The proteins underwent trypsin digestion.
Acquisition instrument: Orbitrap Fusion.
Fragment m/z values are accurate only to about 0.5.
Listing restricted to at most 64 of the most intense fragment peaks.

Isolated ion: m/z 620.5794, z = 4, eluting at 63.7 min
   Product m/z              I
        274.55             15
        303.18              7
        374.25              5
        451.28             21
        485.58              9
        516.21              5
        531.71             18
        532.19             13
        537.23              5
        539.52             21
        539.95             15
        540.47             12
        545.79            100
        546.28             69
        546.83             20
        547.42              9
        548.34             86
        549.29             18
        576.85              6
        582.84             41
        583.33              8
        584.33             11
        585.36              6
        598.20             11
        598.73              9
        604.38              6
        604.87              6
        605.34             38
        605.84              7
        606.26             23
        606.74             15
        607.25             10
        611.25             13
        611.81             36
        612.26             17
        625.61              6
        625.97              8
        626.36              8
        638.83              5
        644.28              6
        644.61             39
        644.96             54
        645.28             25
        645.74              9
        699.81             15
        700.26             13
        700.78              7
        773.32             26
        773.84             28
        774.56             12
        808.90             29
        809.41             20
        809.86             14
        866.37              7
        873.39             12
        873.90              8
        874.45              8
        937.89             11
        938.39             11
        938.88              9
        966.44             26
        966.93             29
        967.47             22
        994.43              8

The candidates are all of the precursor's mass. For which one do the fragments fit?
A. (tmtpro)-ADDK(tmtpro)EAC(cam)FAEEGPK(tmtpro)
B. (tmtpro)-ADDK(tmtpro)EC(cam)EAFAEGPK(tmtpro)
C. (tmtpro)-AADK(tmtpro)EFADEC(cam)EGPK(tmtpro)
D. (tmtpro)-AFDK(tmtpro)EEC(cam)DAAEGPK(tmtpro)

Answer: A
Ion matches (b and y): 14 for A, 12 for B, 9 for C and 9 for D.

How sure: 99%
Assigned peaks: 451.28 = y1, 548.34 = y2, 605.34 = y3, 303.18 = y3^2, 625.61 = y11^3, 584.33 = b5^2, 699.81 = b7^2, 773.84 = b8^2, 808.90 = b9^2, 873.39 = b10^2, 938.39 = b11^2, 966.93 = b12^2, 549.29 = y2 M+1